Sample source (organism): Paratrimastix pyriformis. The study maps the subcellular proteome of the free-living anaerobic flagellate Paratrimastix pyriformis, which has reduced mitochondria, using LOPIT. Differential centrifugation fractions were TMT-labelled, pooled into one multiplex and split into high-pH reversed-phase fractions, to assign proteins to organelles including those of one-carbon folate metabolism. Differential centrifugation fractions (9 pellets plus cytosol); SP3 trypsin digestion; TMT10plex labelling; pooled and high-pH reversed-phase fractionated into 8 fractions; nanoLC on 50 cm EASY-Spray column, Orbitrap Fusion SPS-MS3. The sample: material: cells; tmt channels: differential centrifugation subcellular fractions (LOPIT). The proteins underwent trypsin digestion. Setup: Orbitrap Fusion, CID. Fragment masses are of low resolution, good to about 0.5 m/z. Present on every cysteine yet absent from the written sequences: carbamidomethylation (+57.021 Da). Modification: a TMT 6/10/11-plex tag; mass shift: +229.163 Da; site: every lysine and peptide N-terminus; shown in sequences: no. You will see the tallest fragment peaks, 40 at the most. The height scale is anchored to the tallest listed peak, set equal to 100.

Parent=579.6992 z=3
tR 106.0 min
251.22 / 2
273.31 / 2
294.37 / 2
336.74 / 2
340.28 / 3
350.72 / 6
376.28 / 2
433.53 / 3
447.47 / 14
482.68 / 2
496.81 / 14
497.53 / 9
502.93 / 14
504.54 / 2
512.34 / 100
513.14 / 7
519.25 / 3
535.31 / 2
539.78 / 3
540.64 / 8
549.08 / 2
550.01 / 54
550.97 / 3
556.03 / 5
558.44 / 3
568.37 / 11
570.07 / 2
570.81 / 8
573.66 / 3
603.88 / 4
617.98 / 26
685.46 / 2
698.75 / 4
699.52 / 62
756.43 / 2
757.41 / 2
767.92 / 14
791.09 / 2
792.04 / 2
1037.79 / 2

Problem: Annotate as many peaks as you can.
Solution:
y3 +HLA 340.28
y10++ 519.25
b1++ +K 294.37
b2++ +L 350.72
b6++ 539.78
b7++ +G 568.37
b8++ +V 617.98
b9++ +Y 699.52
b10++ +H 767.92
b10+++ 512.34
b11+++ +L 550.01

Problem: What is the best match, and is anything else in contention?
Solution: KLPPLAGVYHLA - confident

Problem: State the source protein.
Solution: Narbonolide/10-deoxymethynolide synthase PikA1 (PAPYR_8948, A0ABQ8U9J5), residues 15242 to 15253.